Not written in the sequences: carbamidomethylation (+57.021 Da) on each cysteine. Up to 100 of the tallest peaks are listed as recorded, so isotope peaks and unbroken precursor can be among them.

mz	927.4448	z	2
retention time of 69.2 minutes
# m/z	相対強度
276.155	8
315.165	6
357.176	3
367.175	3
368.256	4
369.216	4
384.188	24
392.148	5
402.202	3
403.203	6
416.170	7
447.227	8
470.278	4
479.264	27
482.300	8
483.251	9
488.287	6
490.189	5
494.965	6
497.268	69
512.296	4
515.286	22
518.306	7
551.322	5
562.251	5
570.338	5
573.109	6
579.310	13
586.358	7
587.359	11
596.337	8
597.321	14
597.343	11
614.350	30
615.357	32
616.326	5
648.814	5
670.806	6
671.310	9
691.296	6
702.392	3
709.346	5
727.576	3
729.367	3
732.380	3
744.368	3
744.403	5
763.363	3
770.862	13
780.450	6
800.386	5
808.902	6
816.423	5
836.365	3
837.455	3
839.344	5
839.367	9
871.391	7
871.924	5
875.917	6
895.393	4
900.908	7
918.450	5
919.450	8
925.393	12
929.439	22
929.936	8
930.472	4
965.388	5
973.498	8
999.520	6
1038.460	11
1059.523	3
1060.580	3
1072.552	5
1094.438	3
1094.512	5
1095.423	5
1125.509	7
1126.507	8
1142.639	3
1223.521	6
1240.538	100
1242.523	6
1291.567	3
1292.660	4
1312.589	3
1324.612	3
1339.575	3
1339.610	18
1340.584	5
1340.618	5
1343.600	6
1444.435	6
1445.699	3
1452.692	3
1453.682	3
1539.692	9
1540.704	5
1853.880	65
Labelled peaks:
276.155 → y2
447.227 → y4
562.251 → y5
691.296 → y6
925.393 → y8
1038.460 → y9
1125.509 → y10
1240.538 → y11
1339.610 → y12
1452.692 → y13
1539.692 → y14
315.165 → b3
402.202 → b4
515.286 → b5
614.350 → b6
729.367 → b7
816.423 → b8
1292.660 → b12
1223.521 → y11-NH3
384.188 → b4-H2O
497.268 → b5-H2O
596.337 → b6-H2O
597.321 → b6-NH3
999.520 → b10-NH3
586.358 → a6
918.450 → parent-H2O++
1853.880 → parent
392.148 → internal-FED
1126.507 → y10 isotope
1340.618 → y12 isotope
1540.704 → y14 isotope
Possible peptides:
1. NSLSLVN[Deamidated]SISFEDGNEK - 98%
Chemical formula: C78H124N20O32
Monoisotopic mass: 1852.8691 Da
Share of listed intensity explained: 52%
Species: Flavobacterium johnsoniae
Precursor neutral mass: 1852.875 Da

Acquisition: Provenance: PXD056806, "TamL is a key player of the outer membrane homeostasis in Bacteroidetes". The origin of the sample is Flavobacterium johnsoniae. The sample: medium: CYE medium. The enzyme used for digestion was trypsin. The experiment used timsTOF Pro as its mass spectrometer.